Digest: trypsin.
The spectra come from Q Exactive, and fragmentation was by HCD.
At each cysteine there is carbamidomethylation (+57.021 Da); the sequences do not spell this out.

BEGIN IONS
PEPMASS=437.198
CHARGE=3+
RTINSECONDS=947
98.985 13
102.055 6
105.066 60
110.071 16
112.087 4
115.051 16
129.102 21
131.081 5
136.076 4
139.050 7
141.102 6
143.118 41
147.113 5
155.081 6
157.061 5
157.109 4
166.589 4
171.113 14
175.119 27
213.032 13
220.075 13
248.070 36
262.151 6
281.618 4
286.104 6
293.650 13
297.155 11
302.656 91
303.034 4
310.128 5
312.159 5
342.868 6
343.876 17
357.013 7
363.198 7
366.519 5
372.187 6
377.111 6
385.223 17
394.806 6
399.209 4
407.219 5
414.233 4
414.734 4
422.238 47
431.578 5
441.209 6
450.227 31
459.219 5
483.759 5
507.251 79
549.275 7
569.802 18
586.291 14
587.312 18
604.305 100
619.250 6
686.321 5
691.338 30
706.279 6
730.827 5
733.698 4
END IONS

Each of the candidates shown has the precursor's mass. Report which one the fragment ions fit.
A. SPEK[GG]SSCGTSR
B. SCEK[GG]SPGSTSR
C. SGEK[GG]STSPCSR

The answer is SCEK[GG]SPGSTSR, option B.

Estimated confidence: 99%
Peak assignments: 175.119 is y1, 262.151 is y2, 363.198 is y3, 450.227 is y4, 507.251 is y5, 604.305 is y6, 302.656 is y6++, 691.338 is y7, 248.070 is b2, 377.111 is b3, 619.250 is b4, 310.128 is b4++, 706.279 is b5, 157.109 is y1-H2O, 586.291 is y6-H2O, 293.650 is y6-H2O++, 220.075 is a2, 155.081 is internal-PG, 372.187 is internal-EK[GG], 441.209 is internal-EK[GG]S-H2O, 459.219 is internal-EK[GG]S, 102.055 is Imm-E, 112.087 is Imm-R-NH3